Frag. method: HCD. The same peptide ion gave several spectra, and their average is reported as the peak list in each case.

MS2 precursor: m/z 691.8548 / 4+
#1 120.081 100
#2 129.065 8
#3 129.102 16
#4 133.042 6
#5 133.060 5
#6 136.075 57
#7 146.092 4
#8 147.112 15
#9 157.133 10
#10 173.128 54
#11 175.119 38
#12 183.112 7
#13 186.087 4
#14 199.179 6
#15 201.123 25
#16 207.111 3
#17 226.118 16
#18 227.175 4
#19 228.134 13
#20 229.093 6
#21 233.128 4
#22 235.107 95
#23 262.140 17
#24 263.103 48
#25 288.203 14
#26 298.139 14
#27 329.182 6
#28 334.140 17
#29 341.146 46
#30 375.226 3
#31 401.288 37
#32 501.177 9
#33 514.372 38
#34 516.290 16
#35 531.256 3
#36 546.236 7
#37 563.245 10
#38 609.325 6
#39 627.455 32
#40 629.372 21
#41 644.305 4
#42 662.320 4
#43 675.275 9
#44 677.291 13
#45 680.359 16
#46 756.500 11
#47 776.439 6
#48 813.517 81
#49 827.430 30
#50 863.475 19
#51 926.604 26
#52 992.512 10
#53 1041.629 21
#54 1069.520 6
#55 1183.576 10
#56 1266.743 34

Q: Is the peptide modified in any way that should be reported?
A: Yes. Modification list: carbamidomethylation on C14.

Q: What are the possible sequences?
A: DFATGAVGQYTVQC(+57.02)PQDLGELIIIR [near certain, 99%]

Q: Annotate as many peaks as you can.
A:
m/z 175.12: y(1) +R
m/z 288.20: y(2) +I
m/z 401.29: y(3) +I
m/z 514.37: y(4) +I
m/z 627.46: y(5) +L
m/z 756.50: y(6) +E
m/z 813.52: y(7) +G
m/z 926.60: y(8) +L
m/z 1041.63: y(9) +D
m/z 1266.74: y(11) +PQ
m/z 263.10: b(2) +DF
m/z 334.14: b(3) +A
m/z 563.25: b(6) +TGA
m/z 662.32: b(7) +V
m/z 644.31: b(7)-H2O
m/z 235.11: a(2)
m/z 129.07: int. GA
m/z 173.13: int. TV-CO
m/z 183.11: int. TV-H2O
m/z 186.09: int. GQ
m/z 199.18: int. LI-CO
m/z 201.12: int. TV
m/z 226.12: int. PQ
m/z 227.18: int. LI
m/z 228.13: int. VQ
m/z 329.18: int. TVQ
m/z 341.15: int. PQD
m/z 501.18: int. C(+57.02)PQD
m/z 120.08: imm(F)
m/z 133.04: imm(C(cam))
m/z 136.08: imm(Y)

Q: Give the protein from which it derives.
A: Arachidonate 12-lipoxygenase, 12R-type (ALOX12B, O75342), residues 44 to 68.